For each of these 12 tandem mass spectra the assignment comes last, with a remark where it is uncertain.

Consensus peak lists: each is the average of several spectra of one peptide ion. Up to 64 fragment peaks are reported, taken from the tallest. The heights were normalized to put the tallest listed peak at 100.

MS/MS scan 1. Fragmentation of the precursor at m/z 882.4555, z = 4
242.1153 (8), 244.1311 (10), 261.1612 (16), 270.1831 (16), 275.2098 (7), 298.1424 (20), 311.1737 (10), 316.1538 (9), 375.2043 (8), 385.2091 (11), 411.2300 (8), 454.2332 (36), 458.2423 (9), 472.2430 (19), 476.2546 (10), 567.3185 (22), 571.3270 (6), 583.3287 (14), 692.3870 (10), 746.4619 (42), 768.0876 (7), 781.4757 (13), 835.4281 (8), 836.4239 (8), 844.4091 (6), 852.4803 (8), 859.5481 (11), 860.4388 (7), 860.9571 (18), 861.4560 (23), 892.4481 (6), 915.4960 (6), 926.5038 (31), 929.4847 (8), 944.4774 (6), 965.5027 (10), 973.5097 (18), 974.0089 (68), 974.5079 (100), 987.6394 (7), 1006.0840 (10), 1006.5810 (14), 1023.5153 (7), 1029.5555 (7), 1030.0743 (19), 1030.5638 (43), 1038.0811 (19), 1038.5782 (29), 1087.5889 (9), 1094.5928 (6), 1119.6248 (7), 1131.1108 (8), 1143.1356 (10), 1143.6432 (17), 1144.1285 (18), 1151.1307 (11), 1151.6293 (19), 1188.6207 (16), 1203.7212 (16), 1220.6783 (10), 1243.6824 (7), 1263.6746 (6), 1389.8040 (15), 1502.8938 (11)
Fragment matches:
- 275.2098: y2
- 746.4619: y6
- 859.5481: y7
- 987.6394: y8
- 1203.7212: y10
- 1389.8040: y11
- 1502.8938: y12
- 1038.5782: y17²⁺
- 1151.6293: y19²⁺
- 768.0876: y19³⁺
- 1243.6824: y21²⁺
- 261.1612: b2
- 375.2043: b3
- 476.2546: b4
- 1006.5810: y17-CH4SO²⁺
- 1029.5555: y17-H2O²⁺
- 1030.0743: y17-NH3²⁺
- 1094.5928: y18-NH3²⁺
- 1119.6248: y19-CH4SO²⁺
- 1143.1356: y19-NH3²⁺
- 1263.6746: y22-NH3²⁺
- 458.2423: b4-H2O
- 571.3270: b5-H2O
- 835.4281: b7-H2O
- 836.4239: b7-NH3
- 1023.5153: b9-H2O
- 242.1153: int. GPS
- 1030.5638: y17-NH3²⁺+i
- 1143.6432: y19-NH3²⁺+i
- 1144.1285: y19-NH3²⁺+2i
Peptide call: FLNTLYTMGPSPEPN[+0.9840]M[+15.9949]TILWSEKLPLNFKK (likely) or FLNTLYTM[+15.9949]GPSPEPN[+0.9840]MTILWSEKLPLNFKK (unlikely)
From protein: Formate acetyltransferase 1 (pflB, P09373) | Organism: Escherichia coli

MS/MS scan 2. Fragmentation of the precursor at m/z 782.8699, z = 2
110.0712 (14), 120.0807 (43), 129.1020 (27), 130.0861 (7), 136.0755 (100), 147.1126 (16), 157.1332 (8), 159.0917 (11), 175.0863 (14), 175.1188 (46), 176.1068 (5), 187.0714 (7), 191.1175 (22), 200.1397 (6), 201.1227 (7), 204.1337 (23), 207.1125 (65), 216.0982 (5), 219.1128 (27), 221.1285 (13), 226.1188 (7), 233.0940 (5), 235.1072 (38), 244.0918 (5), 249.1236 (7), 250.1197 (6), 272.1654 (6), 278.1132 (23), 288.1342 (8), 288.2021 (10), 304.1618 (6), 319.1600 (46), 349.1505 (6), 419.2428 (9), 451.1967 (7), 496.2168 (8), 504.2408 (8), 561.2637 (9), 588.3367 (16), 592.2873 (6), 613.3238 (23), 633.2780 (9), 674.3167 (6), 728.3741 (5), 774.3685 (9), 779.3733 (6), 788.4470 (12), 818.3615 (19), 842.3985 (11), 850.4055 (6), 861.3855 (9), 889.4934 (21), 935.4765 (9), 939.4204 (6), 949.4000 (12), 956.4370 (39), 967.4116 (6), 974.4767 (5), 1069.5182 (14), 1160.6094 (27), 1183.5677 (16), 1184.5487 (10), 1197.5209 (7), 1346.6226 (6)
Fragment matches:
- 175.1188: y1
- 288.2021: y2
- 419.2428: y3
- 613.3238: y5
- 842.3985: y7
- 956.4370: y8
- 1069.5182: y9
- 1183.5677: y10
- 592.2873: y10²⁺
- 1346.6226: y11
- 219.1128: b2
- 496.2168: b4
- 939.4204: y8-NH3
- 191.1175: a2
- 774.3685: parent-NH3²⁺
- 207.1125: int. AY-CO
- 235.1072: int. AY
- 250.1197: int. YN-CO
- 278.1132: int. YN
- 349.1505: int. AYN
- 110.0712: imm. H
- 120.0807: imm. F
- 136.0755: imm. Y
Peptide call: FAYNINNN[+0.9840]GHMLR (confident)
From protein: Maltoporin (lamB, P02943) | Organism: Escherichia coli

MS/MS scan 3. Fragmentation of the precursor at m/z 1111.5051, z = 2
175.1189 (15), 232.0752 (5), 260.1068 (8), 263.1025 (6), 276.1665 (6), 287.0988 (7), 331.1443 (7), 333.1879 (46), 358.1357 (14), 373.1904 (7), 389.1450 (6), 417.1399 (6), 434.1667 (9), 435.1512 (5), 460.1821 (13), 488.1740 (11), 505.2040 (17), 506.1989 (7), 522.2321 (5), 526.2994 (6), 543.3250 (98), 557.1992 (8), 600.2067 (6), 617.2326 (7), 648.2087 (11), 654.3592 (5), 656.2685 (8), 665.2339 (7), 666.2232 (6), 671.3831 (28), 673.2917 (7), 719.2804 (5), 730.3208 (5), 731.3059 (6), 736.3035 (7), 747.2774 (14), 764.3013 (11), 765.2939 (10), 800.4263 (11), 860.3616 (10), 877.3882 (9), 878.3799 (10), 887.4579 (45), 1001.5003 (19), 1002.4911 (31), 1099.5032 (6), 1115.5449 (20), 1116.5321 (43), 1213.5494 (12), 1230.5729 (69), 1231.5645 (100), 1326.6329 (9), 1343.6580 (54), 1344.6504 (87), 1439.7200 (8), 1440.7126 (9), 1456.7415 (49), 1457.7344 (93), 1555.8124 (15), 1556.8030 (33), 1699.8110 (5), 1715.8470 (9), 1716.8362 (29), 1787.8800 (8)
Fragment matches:
- 175.1189: y1
- 276.1665: y2
- 333.1879: y3
- 543.3250: y5
- 671.3831: y6
- 800.4263: y7
- 887.4579: y8
- 1002.4911: y9
- 1116.5321: y10
- 1231.5645: y11
- 1344.6504: y12
- 1457.7344: y13
- 1556.8030: y14
- 1716.8362: y15
- 1787.8800: y16
- 263.1025: b2
- 435.1512: b4
- 506.1989: b5
- 666.2232: b6
- 765.2939: b7
- 878.3799: b8
- 526.2994: y5-NH3
- 654.3592: y6-NH3
- 1099.5032: y10-NH3
- 1213.5494: y11-H2O
- 1326.6329: y12-H2O
- 1439.7200: y13-H2O
- 1440.7126: y13-NH3
- 1699.8110: y15-NH3
- 417.1399: b4-H2O
- 488.1740: b5-H2O
- 648.2087: b6-H2O
- 747.2774: b7-H2O
- 860.3616: b8-H2O
- 232.0752: int. AC[+57.0215]
- 260.1068: int. C[+57.0215]V
- 331.1443: int. AC[+57.0215]V
- 373.1904: int. C[+57.0215]VL
Peptide call: FDGN[+0.9840]AC[+57.0215]VLLN[+0.9840]NN[+0.9840]SEQPIGTR (likely) or FDGN[+0.9840]AC[+57.0215]VLLN[+0.9840]N[+0.9840]NSEQPIGTR (unlikely)
From protein: Large ribosomal subunit protein uL14 (rplN, P0ADY3) | Organism: Escherichia coli

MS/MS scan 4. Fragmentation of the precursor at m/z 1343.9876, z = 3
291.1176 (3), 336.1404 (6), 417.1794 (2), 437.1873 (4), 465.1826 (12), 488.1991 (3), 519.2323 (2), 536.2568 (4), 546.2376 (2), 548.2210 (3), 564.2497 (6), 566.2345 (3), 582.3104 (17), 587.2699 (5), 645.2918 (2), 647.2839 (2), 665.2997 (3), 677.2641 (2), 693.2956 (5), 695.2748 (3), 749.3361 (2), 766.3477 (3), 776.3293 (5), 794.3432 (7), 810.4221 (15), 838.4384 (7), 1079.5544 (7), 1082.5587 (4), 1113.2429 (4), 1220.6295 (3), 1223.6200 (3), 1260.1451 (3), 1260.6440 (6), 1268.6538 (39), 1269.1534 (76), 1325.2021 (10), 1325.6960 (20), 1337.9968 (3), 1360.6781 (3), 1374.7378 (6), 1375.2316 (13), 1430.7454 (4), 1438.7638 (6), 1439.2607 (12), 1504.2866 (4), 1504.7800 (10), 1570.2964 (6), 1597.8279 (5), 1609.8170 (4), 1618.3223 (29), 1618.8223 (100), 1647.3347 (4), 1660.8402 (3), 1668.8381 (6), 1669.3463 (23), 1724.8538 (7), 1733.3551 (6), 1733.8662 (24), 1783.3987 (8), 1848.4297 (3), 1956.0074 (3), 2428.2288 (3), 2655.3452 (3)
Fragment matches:
- 582.3104: y4
- 810.4221: y6
- 1220.6295: y22²⁺
- 1269.1534: y23²⁺
- 1325.6960: y24²⁺
- 1375.2316: y25²⁺
- 1439.2607: y26²⁺
- 1504.7800: y27²⁺
- 1570.2964: y28²⁺
- 1618.8223: y29²⁺
- 1669.3463: y30²⁺
- 1733.8662: y31²⁺
- 1783.3987: y32²⁺
- 336.1404: b3
- 465.1826: b4
- 564.2497: b5
- 693.2956: b6
- 794.3432: b7
- 1724.8538: b32²⁺
- 1260.1451: y23-H2O²⁺
- 1260.6440: y23-NH3²⁺
- 1430.7454: y26-NH3²⁺
- 1609.8170: y29-H2O²⁺
- 1660.8402: y30-NH3²⁺
- 546.2376: b5-H2O
- 776.3293: b7-H2O
- 437.1873: a4
- 536.2568: a5
- 665.2997: a6
- 766.3477: a7
- 1337.9968: parent-H2O³⁺
- 488.1991: int. PMMQ
- 587.2699: int. PMMQV
Peptide call: GFMEVETPMMQVIPGGAAARPFITHHN[+0.9840]ALDLDMYLR (possible) or GFMEVETPMMQ[+0.9840]VIPGGAAARPFITHHNALDLDMYLR (unlikely)
From protein: Lysine--tRNA ligase (lysS, P0A8N3) | Organism: Escherichia coli

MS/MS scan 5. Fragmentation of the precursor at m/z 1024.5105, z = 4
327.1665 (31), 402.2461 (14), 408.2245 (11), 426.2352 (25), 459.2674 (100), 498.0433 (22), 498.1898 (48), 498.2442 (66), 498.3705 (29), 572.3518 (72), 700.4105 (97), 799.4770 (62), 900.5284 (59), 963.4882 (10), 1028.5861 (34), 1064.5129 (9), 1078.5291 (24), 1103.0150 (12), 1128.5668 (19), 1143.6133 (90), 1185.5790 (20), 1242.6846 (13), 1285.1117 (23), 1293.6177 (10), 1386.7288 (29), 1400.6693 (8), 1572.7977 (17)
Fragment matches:
- 402.2461: y3
- 459.2674: y4
- 572.3518: y5
- 700.4105: y6
- 799.4770: y7
- 900.5284: y8
- 1028.5861: y9
- 1143.6133: y10
- 1242.6846: y11
- 1386.7288: y13
- 1572.7977: y15
- 1128.5668: y33³⁺
Peptide call: E[-18.0106]TTPTTVNGGTVHFKGEVVNAAC[+57.0215]AVDAGSVDQTVQLGQVR (probable)

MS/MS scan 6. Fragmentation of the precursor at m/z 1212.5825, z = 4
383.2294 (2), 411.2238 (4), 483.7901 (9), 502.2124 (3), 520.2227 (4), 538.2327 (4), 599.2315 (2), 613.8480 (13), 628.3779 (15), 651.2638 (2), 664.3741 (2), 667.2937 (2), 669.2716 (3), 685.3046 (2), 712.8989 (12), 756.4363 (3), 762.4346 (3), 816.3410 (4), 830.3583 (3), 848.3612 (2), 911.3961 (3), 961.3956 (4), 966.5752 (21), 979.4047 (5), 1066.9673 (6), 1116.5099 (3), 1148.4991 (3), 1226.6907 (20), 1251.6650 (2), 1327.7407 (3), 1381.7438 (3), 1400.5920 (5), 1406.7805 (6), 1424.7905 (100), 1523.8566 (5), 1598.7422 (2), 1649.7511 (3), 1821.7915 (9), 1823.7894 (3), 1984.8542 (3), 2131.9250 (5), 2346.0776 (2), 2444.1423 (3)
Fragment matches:
- 628.3779: y6
- 756.4363: y7
- 966.5752: y9
- 483.7901: y9²⁺
- 1226.6907: y11
- 613.8480: y11²⁺
- 1327.7407: y12
- 664.3741: y12²⁺
- 1424.7905: y13
- 712.8989: y13²⁺
- 1523.8566: y14
- 762.4346: y14²⁺
- 538.2327: b5
- 669.2716: b6
- 816.3410: b7
- 979.4047: b8
- 1406.7805: y13-H2O
- 520.2227: b5-H2O
- 651.2638: b6-H2O
- 961.3956: b8-H2O
- 411.2238: int. PVDV
Peptide call: FMSTAMFYPC[+57.0215]N[+0.9840]YGYIN[+0.9840]HTLSLDGDPVDVLVPTPYPLQPGSVIR (probable)
From protein: Inorganic pyrophosphatase (ppa, P0A7A9) | Organism: Escherichia coli

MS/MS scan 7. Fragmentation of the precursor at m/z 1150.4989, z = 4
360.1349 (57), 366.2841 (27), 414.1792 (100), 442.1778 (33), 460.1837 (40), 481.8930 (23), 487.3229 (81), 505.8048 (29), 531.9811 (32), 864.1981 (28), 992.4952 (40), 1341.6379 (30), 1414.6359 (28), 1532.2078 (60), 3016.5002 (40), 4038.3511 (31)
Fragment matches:
- 487.3229: y4
- 992.4952: y8
- 1341.6379: y11
- 360.1349: b4
- 442.1778: b5-NH3
- 460.1837: int. NMVD
Peptide call: GGNMVDQDWMDSSNPGTWTDESRHPDTQLN[+0.9840]YANEFDLNIK (possible)

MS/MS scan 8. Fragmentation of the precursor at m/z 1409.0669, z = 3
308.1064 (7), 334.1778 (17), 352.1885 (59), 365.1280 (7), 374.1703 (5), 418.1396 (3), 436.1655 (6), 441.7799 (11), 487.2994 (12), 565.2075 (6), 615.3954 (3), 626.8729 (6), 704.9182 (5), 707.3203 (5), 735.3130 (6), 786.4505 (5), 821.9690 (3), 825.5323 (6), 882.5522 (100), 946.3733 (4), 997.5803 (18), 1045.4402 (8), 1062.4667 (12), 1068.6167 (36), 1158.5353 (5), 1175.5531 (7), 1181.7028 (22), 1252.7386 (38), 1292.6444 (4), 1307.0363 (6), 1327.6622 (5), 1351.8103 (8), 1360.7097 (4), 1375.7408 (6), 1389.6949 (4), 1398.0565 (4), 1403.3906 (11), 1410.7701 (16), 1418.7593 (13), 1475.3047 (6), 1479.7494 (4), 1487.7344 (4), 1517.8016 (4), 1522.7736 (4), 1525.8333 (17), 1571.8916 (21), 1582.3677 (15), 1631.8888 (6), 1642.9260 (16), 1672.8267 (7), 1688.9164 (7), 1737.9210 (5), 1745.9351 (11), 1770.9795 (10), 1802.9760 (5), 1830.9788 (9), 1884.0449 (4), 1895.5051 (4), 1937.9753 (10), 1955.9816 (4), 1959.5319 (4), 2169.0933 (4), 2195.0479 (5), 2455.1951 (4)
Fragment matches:
- 487.2994: y5
- 615.3954: y6
- 825.5323: y8
- 882.5522: y9
- 441.7799: y9²⁺
- 997.5803: y10
- 1068.6167: y11
- 1181.7028: y12
- 1252.7386: y13
- 626.8729: y13²⁺
- 1351.8103: y14
- 704.9182: y15²⁺
- 1571.8916: y16
- 786.4505: y16²⁺
- 1642.9260: y17
- 821.9690: y17²⁺
- 1770.9795: y18
- 1418.7593: y27²⁺
- 1475.3047: y28²⁺
- 1525.8333: y29²⁺
- 1582.3677: y30²⁺
- 1631.8888: y31²⁺
- 1688.9164: y32²⁺
- 1745.9351: y33²⁺
- 1895.5051: y36²⁺
- 1959.5319: y38²⁺
- 308.1064: b2
- 365.1280: b3
- 436.1655: b4
- 565.2075: b5
- 735.3130: b7
- 1062.4667: b10
- 1175.5531: b11
- 1389.6949: b13
- 2195.0479: b20
- 2455.1951: b22
- 1327.6622: b24²⁺
- 946.3733: b9-NH3
- 1045.4402: b10-NH3
- 1158.5353: b11-NH3
- 707.3203: a7
- 1403.3906: parent-NH3³⁺
- 418.1396: int. C[+57.0215]GAE
Peptide call: FC[+57.0215]GAEGLNNVITLSTFRNAEFLQAYGVAIADGPLKGLAAR (confident)
From protein: Thiol peroxidase (tpx, P0A862) | Organism: Escherichia coli

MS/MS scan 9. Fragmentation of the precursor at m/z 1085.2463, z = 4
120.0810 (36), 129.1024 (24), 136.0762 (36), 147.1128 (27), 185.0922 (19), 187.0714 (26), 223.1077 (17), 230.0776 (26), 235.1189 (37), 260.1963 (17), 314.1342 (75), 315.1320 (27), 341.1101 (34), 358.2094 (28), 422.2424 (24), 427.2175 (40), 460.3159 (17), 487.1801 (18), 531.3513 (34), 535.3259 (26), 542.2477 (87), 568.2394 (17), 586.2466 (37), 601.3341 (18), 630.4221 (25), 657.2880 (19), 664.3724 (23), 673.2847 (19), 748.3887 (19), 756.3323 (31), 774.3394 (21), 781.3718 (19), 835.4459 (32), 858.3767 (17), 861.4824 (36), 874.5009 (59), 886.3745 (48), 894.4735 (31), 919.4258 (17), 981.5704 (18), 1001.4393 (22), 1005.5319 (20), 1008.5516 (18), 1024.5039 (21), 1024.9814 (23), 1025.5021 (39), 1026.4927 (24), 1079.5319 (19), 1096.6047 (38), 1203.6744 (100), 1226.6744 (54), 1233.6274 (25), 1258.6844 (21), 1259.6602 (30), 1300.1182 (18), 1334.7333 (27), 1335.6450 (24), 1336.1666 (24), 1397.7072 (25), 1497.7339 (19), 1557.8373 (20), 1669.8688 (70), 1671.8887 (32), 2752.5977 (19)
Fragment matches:
- 147.1128: y1
- 260.1963: y2
- 460.3159: y4
- 531.3513: y5
- 630.4221: y6
- 981.5704: y9
- 1096.6047: y10
- 1259.6602: y11
- 1557.8373: y14
- 886.3745: b8
- 129.1024: y1-H2O
- 1024.5039: y18-H2O²⁺
- 1024.9814: y18-NH3²⁺
- 858.3767: a8
- 120.0810: imm. F
- 136.0762: imm. Y
Peptide call: FDGNTDHVPPGLSAEELESYNDYDN[+0.9840]ANLYN[+0.9840]DHVVASLIK (possible) or FDGNTDHVPPGLSAEELESYN[+0.9840]DYDNANLYN[+0.9840]DHVVASLIK (unlikely) or FDGNTDHVPPGLSAEELESYNDYDNAN[+0.9840]LYN[+0.9840]DHVVASLIK (unlikely)

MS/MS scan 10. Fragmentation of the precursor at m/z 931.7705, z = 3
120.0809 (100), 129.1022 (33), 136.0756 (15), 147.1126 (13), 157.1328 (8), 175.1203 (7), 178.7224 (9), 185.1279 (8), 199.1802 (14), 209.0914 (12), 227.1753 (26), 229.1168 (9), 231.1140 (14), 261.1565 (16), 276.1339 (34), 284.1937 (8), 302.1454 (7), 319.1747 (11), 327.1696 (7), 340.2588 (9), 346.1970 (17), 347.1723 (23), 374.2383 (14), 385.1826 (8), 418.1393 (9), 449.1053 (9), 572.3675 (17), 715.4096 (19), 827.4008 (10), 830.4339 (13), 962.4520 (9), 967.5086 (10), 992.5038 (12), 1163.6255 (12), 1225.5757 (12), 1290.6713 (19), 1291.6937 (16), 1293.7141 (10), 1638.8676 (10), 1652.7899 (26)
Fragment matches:
- 147.1126: y1
- 261.1565: y2
- 374.2383: y3
- 715.4096: y6
- 830.4339: y7
- 967.5086: y8
- 1225.5757: y10
- 1652.7899: y14
- 992.5038: y17²⁺
- 276.1339: b3
- 347.1723: b4
- 129.1022: y1-H2O
- 319.1747: a4
- 120.0809: imm. F
Peptide call: GAFAMGGM[+15.9949]AAFIPSKDEEHN[+0.9840]NQVLNK (possible) or GAFAM[+15.9949]GGMAAFIPSKDEEHN[+0.9840]NQVLNK (possible)
From protein: Malate synthase A (aceB, P08997) | Organism: Escherichia coli

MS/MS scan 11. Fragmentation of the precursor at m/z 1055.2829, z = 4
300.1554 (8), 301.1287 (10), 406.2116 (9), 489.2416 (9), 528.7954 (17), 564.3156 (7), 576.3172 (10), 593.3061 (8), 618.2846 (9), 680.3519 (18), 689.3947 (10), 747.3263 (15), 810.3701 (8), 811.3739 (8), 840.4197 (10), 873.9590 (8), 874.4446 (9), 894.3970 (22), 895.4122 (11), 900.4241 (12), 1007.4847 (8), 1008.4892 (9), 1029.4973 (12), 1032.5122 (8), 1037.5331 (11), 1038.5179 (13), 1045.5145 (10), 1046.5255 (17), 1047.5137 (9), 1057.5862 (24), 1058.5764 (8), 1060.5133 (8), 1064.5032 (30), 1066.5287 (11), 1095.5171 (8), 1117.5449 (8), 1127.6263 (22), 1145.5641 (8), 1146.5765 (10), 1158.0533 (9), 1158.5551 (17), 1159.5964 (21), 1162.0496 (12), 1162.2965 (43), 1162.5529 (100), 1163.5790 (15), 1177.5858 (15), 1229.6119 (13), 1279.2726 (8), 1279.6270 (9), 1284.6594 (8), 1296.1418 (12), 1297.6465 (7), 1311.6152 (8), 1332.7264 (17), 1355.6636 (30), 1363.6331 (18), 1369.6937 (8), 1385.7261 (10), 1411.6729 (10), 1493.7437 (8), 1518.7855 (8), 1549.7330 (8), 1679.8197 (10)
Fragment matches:
- 406.2116: y3
- 576.3172: y5
- 689.3947: y6
- 528.7954: y10²⁺
- 1127.6263: y11
- 564.3156: y11²⁺
- 1229.6119: y35³⁺
- 1060.5133: b10
- 1159.5964: b11
- 1066.5287: b20²⁺
- 1679.8197: b16-NH3
Peptide call: FGVEVIAETNVPLDPN[+0.9840]VHQAIAMVESDDVAPGNVLGIMQK (probable)
From protein: Protein GrpE (grpE, P09372) | Organism: Escherichia coli

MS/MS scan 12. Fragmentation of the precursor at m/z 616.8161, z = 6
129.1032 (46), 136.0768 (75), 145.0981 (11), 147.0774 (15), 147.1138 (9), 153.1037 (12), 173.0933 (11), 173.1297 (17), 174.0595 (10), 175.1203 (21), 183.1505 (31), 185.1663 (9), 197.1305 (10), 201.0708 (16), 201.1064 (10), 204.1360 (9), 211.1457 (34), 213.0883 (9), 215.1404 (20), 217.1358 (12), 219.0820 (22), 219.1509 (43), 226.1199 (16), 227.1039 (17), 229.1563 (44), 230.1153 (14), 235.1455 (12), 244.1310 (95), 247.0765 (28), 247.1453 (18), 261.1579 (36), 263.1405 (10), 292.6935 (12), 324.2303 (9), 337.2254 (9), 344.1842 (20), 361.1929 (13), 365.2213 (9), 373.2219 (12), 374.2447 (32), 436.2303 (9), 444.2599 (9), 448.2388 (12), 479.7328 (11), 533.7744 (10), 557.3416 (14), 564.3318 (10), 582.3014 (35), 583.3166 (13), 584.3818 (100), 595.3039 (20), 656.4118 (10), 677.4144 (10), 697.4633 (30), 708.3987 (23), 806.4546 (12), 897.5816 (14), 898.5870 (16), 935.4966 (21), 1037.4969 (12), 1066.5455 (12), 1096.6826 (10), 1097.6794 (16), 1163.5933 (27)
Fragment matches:
- 175.1203: y1
- 436.2303: y3
- 564.3318: y4
- 677.4144: y5
- 806.4546: y6
- 935.4966: y7
- 1066.5455: y8
- 533.7744: y8²⁺
- 1163.5933: y9
- 582.3014: y9²⁺
- 247.1453: b2
- 219.1509: a2
- 136.0768: imm. Y
Peptide call: FVLSN[+0.9840]GHGSMLIYSLLHLTGYDLPMEELKNFR (probable)
From protein: Transketolase 1 (tktA, P27302) | Organism: Escherichia coli

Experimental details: Source organism: Escherichia coli. Fragmented by HCD.